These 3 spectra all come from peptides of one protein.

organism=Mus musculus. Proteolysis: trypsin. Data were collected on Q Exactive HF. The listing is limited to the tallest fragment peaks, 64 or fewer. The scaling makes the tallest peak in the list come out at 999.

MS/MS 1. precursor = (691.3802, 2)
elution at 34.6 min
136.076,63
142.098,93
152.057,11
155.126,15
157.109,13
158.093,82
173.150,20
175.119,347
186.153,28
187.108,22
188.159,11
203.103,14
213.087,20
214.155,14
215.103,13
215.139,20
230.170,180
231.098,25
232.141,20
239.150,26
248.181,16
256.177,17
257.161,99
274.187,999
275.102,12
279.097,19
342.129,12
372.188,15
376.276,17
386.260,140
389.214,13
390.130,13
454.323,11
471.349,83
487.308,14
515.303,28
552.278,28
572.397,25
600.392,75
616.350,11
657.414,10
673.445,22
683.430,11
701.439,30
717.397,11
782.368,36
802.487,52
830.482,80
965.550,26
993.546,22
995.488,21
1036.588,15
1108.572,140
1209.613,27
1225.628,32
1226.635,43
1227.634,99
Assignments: y1 +R 175.119 | y2 +V 274.187 | y3 +D 389.214 | y4 +Y 552.278 | y6 +TE 782.368 | b2 +LK(tmt) 471.349 | b3 +E 600.392 | b4 +T 701.439 | b5 +E 830.482 | b6 +Y 993.546 | b7 +D 1108.572 | y1-18 157.109 | y1-17 158.093 | y2-18 256.177 | y2-17 257.161 | y3-17 372.188 | b2-17 454.323 | b4-18 683.430 | a3 572.397 | a4 673.445 | a5 802.487 | a6 965.550 | int DV-28 187.108 | int ET-28 203.103 | int ET-18 213.087 | int DV 215.103 | int ET 231.098 | int YD 279.097 | int K(tmt)E 487.308 | int K(tmt)ETE 717.397 | immonium Y 136.076 | whole tag 230.170
Likeliest peptide: LK(tmt)ETEYDVR
Confidence: confident, 99%
Competing matches: none

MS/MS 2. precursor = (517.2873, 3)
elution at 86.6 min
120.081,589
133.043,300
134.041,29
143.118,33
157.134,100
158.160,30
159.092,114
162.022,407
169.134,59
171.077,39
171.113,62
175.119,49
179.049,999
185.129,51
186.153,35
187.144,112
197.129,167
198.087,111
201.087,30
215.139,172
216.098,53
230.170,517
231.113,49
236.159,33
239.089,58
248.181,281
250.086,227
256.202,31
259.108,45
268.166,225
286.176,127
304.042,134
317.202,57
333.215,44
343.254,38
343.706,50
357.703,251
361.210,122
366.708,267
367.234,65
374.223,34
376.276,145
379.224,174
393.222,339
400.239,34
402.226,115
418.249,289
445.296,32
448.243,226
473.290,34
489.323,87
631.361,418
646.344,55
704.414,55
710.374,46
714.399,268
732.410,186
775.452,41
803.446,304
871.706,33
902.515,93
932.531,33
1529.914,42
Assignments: y1 +C(cam) 179.049 | y2 +A 250.086 | b1 +(tmt)-S 317.202 | b2 +T 418.249 | b4 +VN 631.361 | b5 +T 732.410 | b6 +A 803.446 | b7 +V 902.515 | b2-18 400.239 | b5-18 714.399 | a3 489.323 | a5 704.414 | a6 775.452 | int ALT-18 268.166 | int ALT 286.176 | immonium C(cam) 133.043 | whole tag 230.170
Likeliest peptide: (tmt)-STVNTAVALTLAC(cam)
Confidence: confident, 99%
Competing matches: none

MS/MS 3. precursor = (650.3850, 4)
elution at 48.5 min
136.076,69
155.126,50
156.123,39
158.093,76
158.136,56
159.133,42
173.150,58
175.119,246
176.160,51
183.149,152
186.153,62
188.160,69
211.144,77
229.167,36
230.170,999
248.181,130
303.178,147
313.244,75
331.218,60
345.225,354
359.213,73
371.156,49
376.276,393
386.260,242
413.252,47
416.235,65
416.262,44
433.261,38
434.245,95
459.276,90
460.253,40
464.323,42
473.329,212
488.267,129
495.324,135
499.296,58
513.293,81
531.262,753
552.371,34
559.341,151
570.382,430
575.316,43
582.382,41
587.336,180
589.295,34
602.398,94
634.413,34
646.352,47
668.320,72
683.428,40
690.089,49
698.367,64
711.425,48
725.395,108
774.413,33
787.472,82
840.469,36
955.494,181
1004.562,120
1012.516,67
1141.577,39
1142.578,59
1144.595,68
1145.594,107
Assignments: y1 +K(tmt) 376.276 | y2 +P 473.329 | y3 +P 570.382 | y4^2 +K(tmt) 464.323 | y6^2 +YL 602.398 | y10^2 787.472 | y12^3 +HK(tmt) 690.089 | b1 +(tmt)-E 359.213 | b2 +G 416.235 | b3 +N(deam) 531.262 | b4 +H 668.320 | b5^2 +K(tmt) 513.293 | b9^2 698.367 | y3-18 552.371 | a1 331.218 | int PGTD 371.156 | int YLK(tmt) 634.413 | immonium Y 136.076 | whole tag 230.170
Likeliest peptide: (tmt)-EGN(deam)HK(tmt)PGTDYLK(tmt)PPK(tmt)
Confidence: confident, 99%
Competing matches: none

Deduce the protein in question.
Arginase-1 (Arg1, Q61176).

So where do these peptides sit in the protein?
LKETEYDVR (40-48), STVNTAVALTLAC (291-303), EGNHKPGTDYLKPPK (309-323).

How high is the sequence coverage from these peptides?
The sequence coverage is 37 of 323 residues, equal to 11%.